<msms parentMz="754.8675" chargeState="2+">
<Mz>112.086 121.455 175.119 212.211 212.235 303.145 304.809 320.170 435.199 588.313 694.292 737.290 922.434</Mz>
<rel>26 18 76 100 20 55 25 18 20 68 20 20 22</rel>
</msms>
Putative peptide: YRDQMNIPSSAAR
P(correct): 90%
Calculated mass: 1507.7202 Da
Explained intensity: 58%
Protein match: RNA polymerase sigma-54 factor (sigL, P24219)
Organism: Bacillus subtilis
Residues whose order the peaks leave open: Y1-R2, Q4-M5, N6-I7, P8-A12
Labelled peaks:
112.086: immonium R-NH3
175.119: y_1
303.145: b_2-NH3
320.170: b_2
435.199: b_3
588.313: y_6
694.292: b_5

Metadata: Sample species: Bacillus subtilis subsp. subtilis str. 168. Sample conditions: strain: 168. Peptides were generated by digestion with trypsin. Measured on Q Exactive.